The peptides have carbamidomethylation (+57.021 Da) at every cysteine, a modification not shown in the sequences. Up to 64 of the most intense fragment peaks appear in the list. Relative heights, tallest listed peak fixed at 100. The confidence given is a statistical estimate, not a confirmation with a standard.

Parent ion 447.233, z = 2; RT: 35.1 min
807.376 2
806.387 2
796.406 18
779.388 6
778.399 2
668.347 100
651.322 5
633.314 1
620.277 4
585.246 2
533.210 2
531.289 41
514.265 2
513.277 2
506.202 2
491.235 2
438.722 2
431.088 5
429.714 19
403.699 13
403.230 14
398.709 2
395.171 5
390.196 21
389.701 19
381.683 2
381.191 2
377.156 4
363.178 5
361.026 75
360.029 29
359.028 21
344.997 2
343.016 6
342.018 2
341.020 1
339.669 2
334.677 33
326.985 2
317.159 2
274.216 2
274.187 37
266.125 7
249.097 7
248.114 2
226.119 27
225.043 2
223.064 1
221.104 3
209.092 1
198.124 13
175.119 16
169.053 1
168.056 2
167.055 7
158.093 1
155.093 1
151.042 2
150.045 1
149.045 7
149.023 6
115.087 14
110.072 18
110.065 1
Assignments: 175.119 y(1), 274.187 y(2), 403.230 y(3), 531.289 y(4), 668.347 y(5), 334.677 y(5) 2+, 796.406 y(6), 398.709 y(6) 2+, 226.119 b(2), 363.178 b(3), 491.235 b(4), 620.277 b(5), 158.093 y(1)-NH3, 513.277 y(4)-H2O, 514.265 y(4)-NH3, 651.322 y(5)-NH3, 778.399 y(6)-H2O, 389.701 y(6)-H2O 2+, 390.196 y(6)-NH3 2+, 209.092 b(2)-NH3, 198.124 a(2), 438.722 parent-NH3 2+, 266.125 internal QH, 110.072 immonium H
Sequences that fit: {"PQHQEVR": 0.99}
PTMs: none
Explained intensity: 59%
Cleavages seen: 6 of 6
Protein: HCLS1-binding protein 3 (HS1BP3, Q53T59)
Precursor neutral mass: 892.451 Da
Order not fixed by the main ion series: none

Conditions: Sampled organism(s): Homo sapiens. The method of fragmentation was HCD.